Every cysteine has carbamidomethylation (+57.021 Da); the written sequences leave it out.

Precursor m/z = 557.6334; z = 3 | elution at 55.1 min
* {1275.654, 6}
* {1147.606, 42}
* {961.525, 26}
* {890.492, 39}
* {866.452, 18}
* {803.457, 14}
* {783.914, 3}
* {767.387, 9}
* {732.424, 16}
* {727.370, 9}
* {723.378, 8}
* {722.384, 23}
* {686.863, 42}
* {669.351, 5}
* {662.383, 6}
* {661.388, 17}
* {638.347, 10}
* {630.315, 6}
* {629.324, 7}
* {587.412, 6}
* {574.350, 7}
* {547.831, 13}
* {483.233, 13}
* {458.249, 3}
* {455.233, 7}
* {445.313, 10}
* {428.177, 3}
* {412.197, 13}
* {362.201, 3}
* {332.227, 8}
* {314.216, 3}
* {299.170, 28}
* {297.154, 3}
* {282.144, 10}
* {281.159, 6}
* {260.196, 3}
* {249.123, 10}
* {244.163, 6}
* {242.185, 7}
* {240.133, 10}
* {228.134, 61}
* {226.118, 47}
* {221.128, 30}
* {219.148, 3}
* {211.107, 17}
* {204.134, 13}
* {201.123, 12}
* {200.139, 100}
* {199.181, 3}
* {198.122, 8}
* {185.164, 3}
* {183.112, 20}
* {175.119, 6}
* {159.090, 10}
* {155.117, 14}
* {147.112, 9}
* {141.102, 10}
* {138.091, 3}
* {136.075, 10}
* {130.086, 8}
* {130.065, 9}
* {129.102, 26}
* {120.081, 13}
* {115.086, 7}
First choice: NLAPQWASAASELKGK
Probability correct: 0.99
Not ruled out: none found
Mods: none | Calculated mass: 1669.8788 Da | From protein: Protein disulfide-isomerase A6 homolog (100113567, A0A7M7LJ81) | Position in protein: 194-209 | Protein's organism: Nasonia vitripennis | Measured neutral mass: 1669.878 Da | Order not shown by the fragments: N1-L2
Identified fragments: y_1-H2O 129.102, y_1-NH3 130.086, y_1 147.112, imm(W) 159.090, internal-PQ-CO 198.122, a_2 200.139, y_2 204.134, b_2-NH3 211.107, internal-PQ 226.118, b_2 228.134, internal-LK 242.185, b_3-H2O 281.159, b_3-NH3 282.144, internal-APQ 297.154, b_3 299.170, y_3-H2O 314.216, y_3 332.227, internal-PQW 412.197, y_4 445.313, internal-APQW 483.233, y_5 574.350, y_12-H2O(2+) 629.324, y_12(2+) 638.347, y_6 661.388, y_13(2+) 686.863, y_14(2+) 722.384, y_7 732.424, y_8 803.457, y_9 890.492, y_10 961.525, y_11 1147.606, y_12 1275.654

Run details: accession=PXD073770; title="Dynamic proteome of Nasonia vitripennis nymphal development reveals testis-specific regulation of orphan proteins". The sample under study is from Nasonia vitripennis. The peptides come from proteins digested with trypsin. Acquisition instrument: Q Exactive HF.